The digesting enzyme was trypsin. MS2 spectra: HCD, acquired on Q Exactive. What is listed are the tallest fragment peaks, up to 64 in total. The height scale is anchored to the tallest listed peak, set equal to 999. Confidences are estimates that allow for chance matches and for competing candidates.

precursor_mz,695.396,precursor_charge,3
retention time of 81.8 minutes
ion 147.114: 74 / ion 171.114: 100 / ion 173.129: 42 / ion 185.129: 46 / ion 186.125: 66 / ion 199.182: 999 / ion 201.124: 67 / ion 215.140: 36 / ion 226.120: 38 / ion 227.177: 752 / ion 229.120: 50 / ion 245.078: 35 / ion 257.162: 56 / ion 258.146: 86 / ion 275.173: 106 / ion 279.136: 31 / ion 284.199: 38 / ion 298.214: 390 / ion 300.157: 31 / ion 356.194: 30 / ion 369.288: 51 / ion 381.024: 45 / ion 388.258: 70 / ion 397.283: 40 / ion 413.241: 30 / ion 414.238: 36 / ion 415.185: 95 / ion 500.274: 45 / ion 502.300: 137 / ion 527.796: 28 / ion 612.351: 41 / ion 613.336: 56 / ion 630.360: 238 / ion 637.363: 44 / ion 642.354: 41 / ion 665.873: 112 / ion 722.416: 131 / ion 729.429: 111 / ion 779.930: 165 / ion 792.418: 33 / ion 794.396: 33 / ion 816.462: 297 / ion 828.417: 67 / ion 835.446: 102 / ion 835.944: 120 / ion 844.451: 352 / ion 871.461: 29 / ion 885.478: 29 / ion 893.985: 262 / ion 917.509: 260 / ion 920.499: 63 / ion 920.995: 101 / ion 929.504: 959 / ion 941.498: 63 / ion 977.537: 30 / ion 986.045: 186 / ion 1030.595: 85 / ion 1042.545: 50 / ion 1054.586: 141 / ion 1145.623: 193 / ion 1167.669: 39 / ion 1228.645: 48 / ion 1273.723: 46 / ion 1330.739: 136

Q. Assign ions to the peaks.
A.
- y1, 147.114
- y2, 275.173
- y3, 388.258
- y4, 502.300
- y5, 630.360
- y6, 729.429
- y7, 816.462
- y8, 917.509
- y9, 1030.595
- y10, 1145.623
- y11, 1273.723
- y11 2+, 637.363
- y12, 1330.739
- y12 2+, 665.873
- y16 2+, 893.985
- y17 2+, 929.504
- y18 2+, 986.045
- b2, 227.177
- b3, 298.214
- b10, 1054.586
- b10 2+, 527.796
- b11, 1167.669
- y2-H2O, 257.162
- y2-NH3, 258.146
- y5-NH3, 613.336
- y16-NH3 2+, 885.478
- y17-H2O 2+, 920.499
- y17-NH3 2+, 920.995
- y18-NH3 2+, 977.537
- a2, 199.182
- internal-LA, 185.129
- internal-GK, 186.125
- internal-DL-CO, 201.124
- internal-LT, 215.140
- internal-DL, 229.120
- internal-ED, 245.078
- internal-QNL, 356.194
- internal-GKDL, 414.238

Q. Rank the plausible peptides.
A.
1. LLALEDVGKDLTSVQNLQK	0.99

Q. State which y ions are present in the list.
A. y1, y2, y3, y4, y5, y6, y7, y8, y9, y10, y11, y12, y16, y17 and y18.